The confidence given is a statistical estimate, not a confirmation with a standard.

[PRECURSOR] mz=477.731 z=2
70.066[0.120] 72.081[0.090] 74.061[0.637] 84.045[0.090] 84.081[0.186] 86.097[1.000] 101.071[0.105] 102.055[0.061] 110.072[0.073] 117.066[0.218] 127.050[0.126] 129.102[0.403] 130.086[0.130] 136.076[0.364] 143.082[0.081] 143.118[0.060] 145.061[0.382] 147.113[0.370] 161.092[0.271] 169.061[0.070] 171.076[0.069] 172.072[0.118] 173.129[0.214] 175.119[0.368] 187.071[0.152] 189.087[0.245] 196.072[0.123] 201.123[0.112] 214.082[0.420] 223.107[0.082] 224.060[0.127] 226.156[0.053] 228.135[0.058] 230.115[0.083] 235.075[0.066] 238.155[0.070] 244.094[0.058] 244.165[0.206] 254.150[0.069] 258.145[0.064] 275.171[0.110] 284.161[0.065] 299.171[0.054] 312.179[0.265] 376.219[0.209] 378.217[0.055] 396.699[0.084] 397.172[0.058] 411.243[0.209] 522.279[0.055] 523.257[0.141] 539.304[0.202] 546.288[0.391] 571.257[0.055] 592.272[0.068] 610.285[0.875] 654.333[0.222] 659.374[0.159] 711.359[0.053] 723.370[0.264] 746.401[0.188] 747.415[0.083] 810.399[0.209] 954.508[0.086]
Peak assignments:
* 86.10 = L/I immonium
* 610.29 = y5
* 74.06 = T immonium
* 214.08 = b2-H2O
* 129.10 = y1-H2O
* 546.29 = y5-CH4SO
* 145.06 = b1
* 147.11 = y1
* 723.37 = y6
* 117.07 = a1
* 376.22 = y3
* 810.40 = y7
* 746.40 = y7-CH4SO
* 84.08 = K-NH3 immonium
* 659.37 = y6-CH4SO
* 523.26 = y4
* 130.09 = y1-NH3
* 275.17 = y2
* 101.07 = Q immonium
* 84.05 = Q-NH3 immonium
* 396.70 = y7-H2O++
* 592.27 = y5-H2O
* 258.15 = y2-NH3
Sequences that fit:
#1 [Carbamyl]-TSLSM[Oxidation]TQK 90%
Mods: carbamylation on the N-terminus and oxidation on M5 | Elemental formula: C37H67N11O16S | Monoisotopic mass: 953.4488 Da | Matched intensity: 57% | Backbone bonds with an ion: 7 of 7 | Protein: Efficient mitochondria targeting-associated protein 19 (EMA19, Q12155) | Position in protein: 134-141 | Residues the ladder does not order: none

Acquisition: Species listed for the study: Chlamydomonas reinhardtii and Saccharomyces cerevisiae. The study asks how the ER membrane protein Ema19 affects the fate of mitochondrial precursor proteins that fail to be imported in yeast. The sample: material: cell lysate; medium: full medium with 2% glucose; extract: GFP-Trap co-immunoprecipitation, on-bead tryptic digest. Peptides were produced with trypsin as the protease. The instrument in this experiment was Q Exactive HF. These are deconvoluted peaks, so an ion of higher charge, the precursor included, can appear at its 1+ m/z.